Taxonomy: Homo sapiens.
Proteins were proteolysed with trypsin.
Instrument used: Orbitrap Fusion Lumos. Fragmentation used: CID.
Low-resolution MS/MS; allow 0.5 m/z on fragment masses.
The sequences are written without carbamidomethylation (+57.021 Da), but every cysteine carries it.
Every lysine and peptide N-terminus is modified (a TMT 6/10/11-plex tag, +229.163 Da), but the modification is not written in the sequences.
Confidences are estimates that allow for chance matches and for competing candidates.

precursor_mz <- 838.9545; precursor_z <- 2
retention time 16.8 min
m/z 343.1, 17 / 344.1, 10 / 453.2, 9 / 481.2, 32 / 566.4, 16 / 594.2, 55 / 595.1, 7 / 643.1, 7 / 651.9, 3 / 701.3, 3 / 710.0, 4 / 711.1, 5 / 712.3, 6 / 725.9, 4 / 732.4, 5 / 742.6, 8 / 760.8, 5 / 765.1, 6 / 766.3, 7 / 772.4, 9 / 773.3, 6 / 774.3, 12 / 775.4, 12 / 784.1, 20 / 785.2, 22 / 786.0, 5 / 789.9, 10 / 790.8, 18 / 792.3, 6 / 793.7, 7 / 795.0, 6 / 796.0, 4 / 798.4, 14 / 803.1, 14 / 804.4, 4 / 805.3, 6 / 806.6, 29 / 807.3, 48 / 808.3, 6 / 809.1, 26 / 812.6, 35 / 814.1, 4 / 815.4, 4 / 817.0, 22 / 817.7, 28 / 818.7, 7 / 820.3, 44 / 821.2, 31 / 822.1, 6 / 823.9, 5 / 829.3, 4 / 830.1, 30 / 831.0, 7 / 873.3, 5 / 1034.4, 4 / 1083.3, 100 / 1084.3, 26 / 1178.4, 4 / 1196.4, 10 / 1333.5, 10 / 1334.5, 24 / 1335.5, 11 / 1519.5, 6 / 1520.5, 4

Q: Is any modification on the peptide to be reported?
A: None to report.

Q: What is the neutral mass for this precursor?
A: Neutral mass = 2 × (m/z − 1.00728) = 1675.894 Da.

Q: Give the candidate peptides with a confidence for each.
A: NHIPITEQGDAPR [very high, 99%]

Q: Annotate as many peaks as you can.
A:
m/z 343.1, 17 [y3] / 344.1, 10 [b1] / 453.2, 9 [a2] / 481.2, 32 [b2] / 566.4, 16 [a3] / 594.2, 55 [b3] / 595.1, 7 [b3 isotope] / 643.1, 7 [y6] / 651.9, 3 [unassigned] / 701.3, 3 [unassigned] / 710.0, 4 [unassigned] / 711.1, 5 [unassigned] / 712.3, 6 [unassigned] / 725.9, 4 [unassigned] / 732.4, 5 [unassigned] / 742.6, 8 [unassigned] / 760.8, 5 [unassigned] / 765.1, 6 [unassigned] / 766.3, 7 [unassigned] / 772.4, 9 [y7] / 773.3, 6 [unassigned] / 774.3, 12 [unassigned] / 775.4, 12 [unassigned] / 784.1, 20 [unassigned] / 785.2, 22 [unassigned] / 786.0, 5 [unassigned] / 789.9, 10 [unassigned] / 790.8, 18 [unassigned] / 792.3, 6 [unassigned] / 793.7, 7 [unassigned] / 795.0, 6 [unassigned] / 796.0, 4 [unassigned] / 798.4, 14 [unassigned] / 803.1, 14 [unassigned] / 804.4, 4 [b5] / 805.3, 6 [unassigned] / 806.6, 29 [unassigned] / 807.3, 48 [unassigned] / 808.3, 6 [unassigned] / 809.1, 26 [unassigned] / 812.6, 35 [unassigned] / 814.1, 4 [unassigned] / 815.4, 4 [unassigned] / 817.0, 22 [unassigned] / 817.7, 28 [unassigned] / 818.7, 7 [unassigned] / 820.3, 44 [unassigned] / 821.2, 31 [unassigned] / 822.1, 6 [unassigned] / 823.9, 5 [unassigned] / 829.3, 4 [unassigned] / 830.1, 30 [prec-H2O^2+] / 831.0, 7 [unassigned] / 873.3, 5 [y8] / 1034.4, 4 [b7] / 1083.3, 100 [y10] / 1084.3, 26 [y10 isotope] / 1178.4, 4 [unassigned] / 1196.4, 10 [unassigned] / 1333.5, 10 [y12] / 1334.5, 24 [b10] / 1335.5, 11 [b10 isotope] / 1519.5, 6 [unassigned] / 1520.5, 4 [unassigned]

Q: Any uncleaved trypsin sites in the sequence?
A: No.

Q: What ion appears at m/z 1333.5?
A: Ion y12 is the peak at m/z 1333.5: the last 12 residues (HIPITEQGDAPR), charge 1+.